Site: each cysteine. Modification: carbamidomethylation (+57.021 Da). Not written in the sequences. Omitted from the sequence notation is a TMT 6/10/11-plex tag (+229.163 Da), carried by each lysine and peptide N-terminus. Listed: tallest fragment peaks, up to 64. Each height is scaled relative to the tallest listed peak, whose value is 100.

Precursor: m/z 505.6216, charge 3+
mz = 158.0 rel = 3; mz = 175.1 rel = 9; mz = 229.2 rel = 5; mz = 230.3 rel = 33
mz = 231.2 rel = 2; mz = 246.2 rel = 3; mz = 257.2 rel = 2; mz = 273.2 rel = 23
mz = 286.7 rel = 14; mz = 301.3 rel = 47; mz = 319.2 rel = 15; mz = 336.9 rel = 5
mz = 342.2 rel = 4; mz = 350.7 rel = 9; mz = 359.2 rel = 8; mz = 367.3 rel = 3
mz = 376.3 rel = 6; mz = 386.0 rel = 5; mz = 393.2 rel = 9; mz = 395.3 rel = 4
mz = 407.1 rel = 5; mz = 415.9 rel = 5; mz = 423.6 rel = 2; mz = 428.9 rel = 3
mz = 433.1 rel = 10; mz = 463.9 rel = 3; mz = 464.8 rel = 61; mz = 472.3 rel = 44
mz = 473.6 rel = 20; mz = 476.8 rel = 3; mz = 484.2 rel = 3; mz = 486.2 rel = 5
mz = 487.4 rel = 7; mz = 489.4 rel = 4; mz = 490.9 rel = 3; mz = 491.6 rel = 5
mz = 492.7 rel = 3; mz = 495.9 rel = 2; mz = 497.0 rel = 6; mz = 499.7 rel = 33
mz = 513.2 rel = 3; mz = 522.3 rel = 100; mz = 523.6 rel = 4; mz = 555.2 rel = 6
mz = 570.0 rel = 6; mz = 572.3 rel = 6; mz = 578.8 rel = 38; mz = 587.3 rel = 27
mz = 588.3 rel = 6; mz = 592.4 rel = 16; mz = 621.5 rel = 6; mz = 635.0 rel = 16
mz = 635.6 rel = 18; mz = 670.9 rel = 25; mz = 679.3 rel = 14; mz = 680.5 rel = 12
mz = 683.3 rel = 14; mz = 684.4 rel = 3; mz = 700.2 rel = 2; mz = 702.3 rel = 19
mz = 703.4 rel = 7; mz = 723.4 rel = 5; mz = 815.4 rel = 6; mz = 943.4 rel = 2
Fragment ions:
  175.1 y1
  246.2 y2
  286.7 b3^2+
  350.7 b4^2+
  359.2 y3
  464.8 b6^2+
  472.3 y4
  499.7 prec-H2O^3+
  522.3 b7^2+
  572.3 b3
  578.8 b8^2+
  587.3 y5
  588.3 y5 iso1
  635.6 b9^2+
  670.9 b10^2+
  683.3 b4-NH3
  702.3 y6
  703.4 y6 iso1
  815.4 y7
  943.4 y8
Proposed sequence: RGEQIDDLIAR (99%)
Elemental formula: C61[13C]4H112N19[15N]O21
Calculated monoisotopic mass: 1513.8415 Da
Bonds covered: 8 of 10
From protein: Synaptobrevin YKT6 (PAPYR_2603, A0ABQ8UPQ5)
Location: 167-177
Protein's organism: Paratrimastix pyriformis
Neutral mass: 1513.843 Da
Residues whose order the peaks leave open: R1-E3

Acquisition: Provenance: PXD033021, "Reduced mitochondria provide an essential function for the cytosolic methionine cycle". Sample: Paratrimastix pyriformis. Sample conditions: material: cells; tmt channels: differential centrifugation subcellular fractions (LOPIT). The sample was digested using trypsin. MS/MS on Orbitrap Fusion, fragmentation by CID. The fragment scans are low resolution (about ±0.5 m/z).